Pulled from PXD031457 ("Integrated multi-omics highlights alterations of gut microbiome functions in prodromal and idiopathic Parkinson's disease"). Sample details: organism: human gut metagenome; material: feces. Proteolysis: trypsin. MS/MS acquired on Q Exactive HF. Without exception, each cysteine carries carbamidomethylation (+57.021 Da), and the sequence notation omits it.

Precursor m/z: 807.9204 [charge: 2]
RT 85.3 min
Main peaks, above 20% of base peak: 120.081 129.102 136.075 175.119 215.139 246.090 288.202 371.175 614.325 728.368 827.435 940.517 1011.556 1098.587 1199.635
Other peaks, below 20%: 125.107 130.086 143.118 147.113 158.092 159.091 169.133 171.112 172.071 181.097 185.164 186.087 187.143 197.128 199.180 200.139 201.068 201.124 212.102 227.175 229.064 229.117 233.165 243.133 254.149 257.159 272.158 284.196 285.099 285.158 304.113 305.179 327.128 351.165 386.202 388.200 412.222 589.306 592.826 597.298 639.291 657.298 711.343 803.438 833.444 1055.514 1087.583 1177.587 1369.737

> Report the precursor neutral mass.
Neutral mass = 2 × (m/z − 1.00728) = 1613.826 Da.

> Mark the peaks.
- y2, 288.202
- y11, 1199.635
- y7, 827.435
- y10, 1098.587
- y8, 940.517
- y5, 614.325
- y6, 728.368
- b2, 246.090
- LT internal, 215.139
- y9, 1011.556
- y1, 175.119
- NG internal, 172.071
- y5-NH3, 597.298
- GL-CO internal, 143.118
- y6-NH3, 711.343
- GL internal, 171.112
- GLT internal, 272.158
- y13, 1369.737
- DL-CO internal, 201.124
- DL internal, 229.117
- LT-H2O internal, 197.128
- b2-NH3, 229.064
- b7-H2O, 657.298
- PND internal, 327.128
- LT-CO internal, 187.143
- NP internal, 212.102
- y1-NH3, 158.092
- b3-H2O, 285.099
- GLT-H2O internal, 254.149
- y3-NH3, 386.202
- AIV internal, 284.196

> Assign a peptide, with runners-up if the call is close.
MNGLTSAIVNPNDLR, 0.99

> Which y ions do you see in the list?
y1, y2, y5, y6, y7, y8, y9, y10, y11 and y13.

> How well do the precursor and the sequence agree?
The calculated m/z comes out at 807.9170, for an error of +4.2 ppm.

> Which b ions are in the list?
b2.

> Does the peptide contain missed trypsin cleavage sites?
No site was missed.